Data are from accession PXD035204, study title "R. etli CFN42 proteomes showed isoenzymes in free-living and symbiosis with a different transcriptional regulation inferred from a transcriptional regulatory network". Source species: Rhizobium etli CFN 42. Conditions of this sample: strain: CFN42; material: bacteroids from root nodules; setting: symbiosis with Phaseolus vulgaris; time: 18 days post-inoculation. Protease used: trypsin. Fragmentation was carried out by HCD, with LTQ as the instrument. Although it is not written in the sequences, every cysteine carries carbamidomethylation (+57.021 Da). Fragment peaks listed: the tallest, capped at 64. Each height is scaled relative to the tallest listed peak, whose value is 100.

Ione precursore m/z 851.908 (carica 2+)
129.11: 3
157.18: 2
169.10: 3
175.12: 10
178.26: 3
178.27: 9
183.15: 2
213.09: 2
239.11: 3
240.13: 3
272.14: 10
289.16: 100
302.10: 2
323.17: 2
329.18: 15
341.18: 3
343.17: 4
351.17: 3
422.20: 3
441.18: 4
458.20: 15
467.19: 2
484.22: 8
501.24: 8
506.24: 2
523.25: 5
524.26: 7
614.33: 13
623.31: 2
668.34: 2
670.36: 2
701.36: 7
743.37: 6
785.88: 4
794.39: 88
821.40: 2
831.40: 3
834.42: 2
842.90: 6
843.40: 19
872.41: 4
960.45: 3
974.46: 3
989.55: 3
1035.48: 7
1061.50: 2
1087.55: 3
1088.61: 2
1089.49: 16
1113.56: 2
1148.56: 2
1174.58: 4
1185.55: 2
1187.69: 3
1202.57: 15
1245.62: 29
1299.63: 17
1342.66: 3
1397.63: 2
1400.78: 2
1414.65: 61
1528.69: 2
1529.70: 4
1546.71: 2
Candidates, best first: {"DGERPIYEELPDNR": "secure"}
Modifications: none
Elemental formula: C72H111N21O27
Cleavages seen: 12 of 13
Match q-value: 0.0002
Source protein: Outer membrane protein, OmpA family (RHE_CH02417, Q2K7J1)
Marked peaks: y2 (289.16); y13++ (794.39); b12 (1414.65); y10 (1245.62); parent-NH3++ (843.40); b11 (1299.63); b9 (1089.49); b10 (1202.57); b4 (458.20); y5 (614.33); y1 (175.12); y2-NH3 (272.14); y4 (501.24); y4-NH3 (484.22); y8 (1035.48); y11++ (701.36); parent-H2O++ (842.90); y6 (743.37); y7 (872.41); a10 (1174.58); y13-NH3++ (785.88); b13 M+1 (1529.70); int. GER (343.17); b4-NH3 (441.18); b8 (960.45); b7 (831.40); a9 (1061.50); b13 (1528.69); b10-NH3 (1185.55); y9 (1148.56); y10++ (623.31); int. PD (213.09); b6 (668.34); b3 (302.10); b12-NH3 (1397.63)